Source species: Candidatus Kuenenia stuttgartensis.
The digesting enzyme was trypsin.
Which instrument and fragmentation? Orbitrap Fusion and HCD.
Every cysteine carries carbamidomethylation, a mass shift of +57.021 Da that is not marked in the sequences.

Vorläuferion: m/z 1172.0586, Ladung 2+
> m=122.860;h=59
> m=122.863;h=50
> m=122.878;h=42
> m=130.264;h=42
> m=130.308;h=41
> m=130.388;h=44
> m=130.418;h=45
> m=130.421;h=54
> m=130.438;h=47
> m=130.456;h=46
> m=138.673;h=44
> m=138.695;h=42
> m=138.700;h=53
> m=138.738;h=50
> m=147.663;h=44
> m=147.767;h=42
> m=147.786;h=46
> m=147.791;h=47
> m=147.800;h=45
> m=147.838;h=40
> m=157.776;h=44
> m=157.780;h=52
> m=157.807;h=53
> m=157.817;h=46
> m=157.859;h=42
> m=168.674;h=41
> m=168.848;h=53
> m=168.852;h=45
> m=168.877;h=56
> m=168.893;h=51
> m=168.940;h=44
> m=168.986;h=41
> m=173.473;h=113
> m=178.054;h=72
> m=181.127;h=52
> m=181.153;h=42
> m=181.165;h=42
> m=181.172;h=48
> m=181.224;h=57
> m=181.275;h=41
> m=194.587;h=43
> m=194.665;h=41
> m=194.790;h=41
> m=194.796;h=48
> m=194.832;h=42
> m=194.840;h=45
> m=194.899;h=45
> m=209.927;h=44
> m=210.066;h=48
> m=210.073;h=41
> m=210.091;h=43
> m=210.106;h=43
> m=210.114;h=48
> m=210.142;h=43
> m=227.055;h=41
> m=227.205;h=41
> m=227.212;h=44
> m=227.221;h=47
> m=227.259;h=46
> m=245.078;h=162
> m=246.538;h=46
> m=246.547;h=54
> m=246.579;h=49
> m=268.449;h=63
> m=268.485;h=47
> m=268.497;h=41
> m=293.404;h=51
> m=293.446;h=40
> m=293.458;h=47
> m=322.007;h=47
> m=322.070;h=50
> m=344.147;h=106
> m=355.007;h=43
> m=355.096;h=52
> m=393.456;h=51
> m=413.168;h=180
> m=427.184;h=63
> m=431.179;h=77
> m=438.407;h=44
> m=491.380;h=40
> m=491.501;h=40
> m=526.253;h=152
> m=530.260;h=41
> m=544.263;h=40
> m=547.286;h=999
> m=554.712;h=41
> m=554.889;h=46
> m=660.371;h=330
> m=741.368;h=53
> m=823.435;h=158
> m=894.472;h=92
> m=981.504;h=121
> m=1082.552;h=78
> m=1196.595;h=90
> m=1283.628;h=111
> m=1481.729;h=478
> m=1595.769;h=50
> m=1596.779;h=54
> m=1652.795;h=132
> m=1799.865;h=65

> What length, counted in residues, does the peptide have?
22 residues in total.

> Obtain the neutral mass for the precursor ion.
Neutral mass: 2342.103 Da; formula: (m/z − 1.00728) × 2.

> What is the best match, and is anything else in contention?
DEVSLFGNPTSNTSAYLPSSTR (99%)

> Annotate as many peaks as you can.
mz,ion
245.078,b2
344.147,b3
413.168,b4-H2O
431.179,b4
526.253,b5-H2O
530.260,y5-NH3
544.263,b5
547.286,y5
660.371,y6
741.368,y14^2+
823.435,y7
894.472,y8
981.504,y9
1082.552,y10
1196.595,y11
1283.628,y12
1481.729,y14
1595.769,y15
1596.779,y15 M+1
1652.795,y16
1799.865,y17

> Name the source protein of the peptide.
S-layer protein (KsCSTR_09970, A0A6G7GLF5, Kuenenia stuttgartiensis), residues 397 to 418.

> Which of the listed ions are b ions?
b2, b3, b4 and b5.